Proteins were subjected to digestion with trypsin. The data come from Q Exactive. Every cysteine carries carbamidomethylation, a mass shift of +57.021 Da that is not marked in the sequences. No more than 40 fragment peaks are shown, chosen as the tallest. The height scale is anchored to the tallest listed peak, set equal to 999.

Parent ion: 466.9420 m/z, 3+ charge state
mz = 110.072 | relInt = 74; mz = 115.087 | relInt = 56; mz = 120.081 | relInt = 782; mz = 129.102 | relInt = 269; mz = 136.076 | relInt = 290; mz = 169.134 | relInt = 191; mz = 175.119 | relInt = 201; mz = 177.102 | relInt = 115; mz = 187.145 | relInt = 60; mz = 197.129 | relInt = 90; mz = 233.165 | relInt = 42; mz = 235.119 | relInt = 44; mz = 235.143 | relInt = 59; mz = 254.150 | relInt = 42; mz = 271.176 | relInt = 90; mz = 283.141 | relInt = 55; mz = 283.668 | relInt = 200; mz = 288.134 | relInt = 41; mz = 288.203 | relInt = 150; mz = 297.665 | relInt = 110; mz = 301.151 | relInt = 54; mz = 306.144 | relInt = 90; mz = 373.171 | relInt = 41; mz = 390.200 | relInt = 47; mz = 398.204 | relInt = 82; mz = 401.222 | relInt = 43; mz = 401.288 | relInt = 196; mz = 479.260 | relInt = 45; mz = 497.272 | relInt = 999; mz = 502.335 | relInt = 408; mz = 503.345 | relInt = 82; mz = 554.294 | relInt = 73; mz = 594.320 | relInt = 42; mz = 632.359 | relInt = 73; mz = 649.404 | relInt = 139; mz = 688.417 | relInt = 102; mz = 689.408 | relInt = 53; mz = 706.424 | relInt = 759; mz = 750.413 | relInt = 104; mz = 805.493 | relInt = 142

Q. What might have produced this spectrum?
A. DGKPVPVGFTIIR [0.99]

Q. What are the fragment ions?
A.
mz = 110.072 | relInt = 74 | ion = n/a; mz = 115.087 | relInt = 56 | ion = n/a; mz = 120.081 | relInt = 782 | ion = F immonium; mz = 129.102 | relInt = 269 | ion = n/a; mz = 136.076 | relInt = 290 | ion = n/a; mz = 169.134 | relInt = 191 | ion = internal PV-CO; mz = 175.119 | relInt = 201 | ion = y1; mz = 177.102 | relInt = 115 | ion = n/a; mz = 187.145 | relInt = 60 | ion = n/a; mz = 197.129 | relInt = 90 | ion = internal PV; mz = 233.165 | relInt = 42 | ion = n/a; mz = 235.119 | relInt = 44 | ion = n/a; mz = 235.143 | relInt = 59 | ion = n/a; mz = 254.150 | relInt = 42 | ion = internal PVG; mz = 271.176 | relInt = 90 | ion = y2-NH3; mz = 283.141 | relInt = 55 | ion = b3-H2O; mz = 283.668 | relInt = 200 | ion = n/a; mz = 288.134 | relInt = 41 | ion = internal GFT-H2O; mz = 288.203 | relInt = 150 | ion = y2; mz = 297.665 | relInt = 110 | ion = b6^2; mz = 301.151 | relInt = 54 | ion = b3; mz = 306.144 | relInt = 90 | ion = internal GFT; mz = 373.171 | relInt = 41 | ion = n/a; mz = 390.200 | relInt = 47 | ion = n/a; mz = 398.204 | relInt = 82 | ion = b4; mz = 401.222 | relInt = 43 | ion = internal PVGF; mz = 401.288 | relInt = 196 | ion = y3; mz = 479.260 | relInt = 45 | ion = b5-H2O; mz = 497.272 | relInt = 999 | ion = b5; mz = 502.335 | relInt = 408 | ion = y4; mz = 503.345 | relInt = 82 | ion = n/a; mz = 554.294 | relInt = 73 | ion = n/a; mz = 594.320 | relInt = 42 | ion = b6; mz = 632.359 | relInt = 73 | ion = n/a; mz = 649.404 | relInt = 139 | ion = y5; mz = 688.417 | relInt = 102 | ion = y6-H2O; mz = 689.408 | relInt = 53 | ion = n/a; mz = 706.424 | relInt = 759 | ion = y6; mz = 750.413 | relInt = 104 | ion = b8; mz = 805.493 | relInt = 142 | ion = y7

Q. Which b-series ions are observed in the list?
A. b3, b4, b5, b6 and b8.

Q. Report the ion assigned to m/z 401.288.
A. You are looking at y3 at m/z 401.288, which corresponds to the last 3 residues (IIR), charge 1+.

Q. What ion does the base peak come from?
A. m/z 497.272 corresponds to b5, i.e. the first 5 residues (DGKPV), charge 1+.

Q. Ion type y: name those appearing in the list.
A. y1, y2, y3, y4, y5, y6 and y7.